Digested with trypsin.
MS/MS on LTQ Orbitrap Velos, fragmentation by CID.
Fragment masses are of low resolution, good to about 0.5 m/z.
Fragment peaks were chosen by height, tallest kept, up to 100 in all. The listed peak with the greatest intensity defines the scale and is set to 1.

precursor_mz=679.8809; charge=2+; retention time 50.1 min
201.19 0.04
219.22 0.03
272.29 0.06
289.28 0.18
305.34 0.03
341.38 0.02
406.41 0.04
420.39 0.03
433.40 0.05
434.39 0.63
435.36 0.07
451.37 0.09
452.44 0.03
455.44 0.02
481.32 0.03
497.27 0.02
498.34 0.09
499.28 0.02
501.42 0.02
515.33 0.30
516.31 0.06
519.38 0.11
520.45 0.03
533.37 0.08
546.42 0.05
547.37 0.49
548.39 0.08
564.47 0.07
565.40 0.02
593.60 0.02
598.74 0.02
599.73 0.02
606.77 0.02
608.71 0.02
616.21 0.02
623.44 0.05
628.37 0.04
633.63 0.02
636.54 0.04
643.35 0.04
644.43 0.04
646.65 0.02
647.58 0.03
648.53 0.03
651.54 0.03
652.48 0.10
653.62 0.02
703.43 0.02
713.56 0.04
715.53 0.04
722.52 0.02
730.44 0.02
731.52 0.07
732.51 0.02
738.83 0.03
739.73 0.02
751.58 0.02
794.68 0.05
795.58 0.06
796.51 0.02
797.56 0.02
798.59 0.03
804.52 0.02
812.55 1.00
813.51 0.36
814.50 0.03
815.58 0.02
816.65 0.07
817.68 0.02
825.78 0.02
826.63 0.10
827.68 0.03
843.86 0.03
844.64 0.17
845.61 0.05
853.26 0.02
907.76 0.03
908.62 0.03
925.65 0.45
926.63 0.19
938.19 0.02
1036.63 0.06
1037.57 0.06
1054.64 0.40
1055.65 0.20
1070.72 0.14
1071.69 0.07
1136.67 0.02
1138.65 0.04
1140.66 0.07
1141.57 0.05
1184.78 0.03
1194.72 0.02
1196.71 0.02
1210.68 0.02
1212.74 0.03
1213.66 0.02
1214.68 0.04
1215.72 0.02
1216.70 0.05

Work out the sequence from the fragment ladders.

Precursor m/z 679.8809, charge 2+, neutral mass 1357.747 Da.

Starting from water plus a proton (19.018), the y series reads from the C-terminus:
y2 289.28: +270.26 = a gap consistent with N + R
y4 515.33: +226.05 = a gap consistent with E + P, or L/I + L/I
y5 628.37: +113.04 = L/I
y6 715.53: +87.16 = S
y7 812.55: +97.02 = P
y8 925.65: +113.10 = L/I
From the last y ion to the whole peptide (MH+): 433.10 = E with the terminal +304.21

Beginning at a proton (1.007), read the b ions from the N-terminus:
b1 434.39: +433.38 = E with the terminal +304.21
b2 547.37: +112.98 = L/I
b4 731.52: +184.15 = a gap consistent with A + L/I, or P + S
b5 844.64: +113.12 = L/I
b7 1070.72: +226.08 = a gap consistent with E + P, or L/I + L/I
b8 1184.78: +114.06 = N
From: last b ion; to: whole peptide (MH+ - H2O); difference: 155.96 = R

These singly charged ions give only part of the sequence: (+304.21)-ELPSL[226.08]NR. I and L are not distinguished.

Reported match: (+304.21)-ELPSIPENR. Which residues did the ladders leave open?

PE accounts for the 226.08 gap (calc. 226.095).
Its calculated mass is 1357.751 Da, and the precursor gives 1357.747.

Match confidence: 99%
What each peak is: y2-NH3 at 272.29, y2 at 289.28, a1 at 406.41, b1 at 434.39, b1 isotope at 435.36, y4-NH3 at 498.34, y4-NH3 isotope at 499.28, y4 at 515.33, y4 isotope at 516.31, a2 at 519.38, b2 at 547.37, b2 isotope at 548.39, y5 at 628.37, b4-H2O at 713.56, y6 at 715.53, b4 at 731.52, b4 isotope at 732.51, y7-NH3 at 795.58, y7-NH3 isotope at 796.51, y7 at 812.55, y7 isotope at 813.51, a5 at 816.65, b5-H2O at 826.63, b5-H2O isotope at 827.68, b5 at 844.64, b5 isotope at 845.61, y8 at 925.65, y8 isotope at 926.63, b7 at 1070.72, b7 isotope at 1071.69, b8 at 1184.78